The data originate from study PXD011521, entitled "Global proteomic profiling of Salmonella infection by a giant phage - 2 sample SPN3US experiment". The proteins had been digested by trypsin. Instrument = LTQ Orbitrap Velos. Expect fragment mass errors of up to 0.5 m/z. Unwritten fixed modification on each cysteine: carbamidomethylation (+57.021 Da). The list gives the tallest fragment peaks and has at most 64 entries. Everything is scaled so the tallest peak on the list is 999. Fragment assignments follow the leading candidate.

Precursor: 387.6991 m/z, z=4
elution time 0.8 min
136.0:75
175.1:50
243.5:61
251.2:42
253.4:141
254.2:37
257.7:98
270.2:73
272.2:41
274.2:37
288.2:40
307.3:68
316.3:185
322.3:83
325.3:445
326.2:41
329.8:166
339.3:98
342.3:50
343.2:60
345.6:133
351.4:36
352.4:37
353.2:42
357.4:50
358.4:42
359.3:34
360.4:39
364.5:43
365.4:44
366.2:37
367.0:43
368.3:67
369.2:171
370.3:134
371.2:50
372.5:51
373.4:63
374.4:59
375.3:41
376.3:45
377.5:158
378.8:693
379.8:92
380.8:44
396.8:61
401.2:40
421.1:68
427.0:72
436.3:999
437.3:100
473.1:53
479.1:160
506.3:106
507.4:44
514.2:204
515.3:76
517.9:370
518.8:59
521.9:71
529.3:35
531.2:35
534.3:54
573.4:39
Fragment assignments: 506.3 (y4), 322.3 (y5^2 +H), 378.8 (y6^2 +L), 436.3 (y7^2 +D), 517.9 (y8^2 +Y), 345.6 (y8^3), 479.1 (y11^3 +RDQ[+0.9840]), 270.2 (b2 +LR), 514.2 (b4 +DQ[+0.9840]), 257.7 (b4^2), 339.3 (b5^2 +Y), 507.4 (y4 M+1), 515.3 (b4 M+1)
Candidate peptides:
#1 LRDQ[+0.9840]YDLHPVYK | 85%
#2 LR[+0.9840]DQYDLHPVYK | 10%
The fragments leave the site open.
Precursor mass error: -6.9 ppm; Intensity explained: 46%; Backbone bonds with an ion: 7 of 11; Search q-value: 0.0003; Neutral mass: 1546.767 Da; Residues whose order the peaks leave open: D3-Q4, P9-K12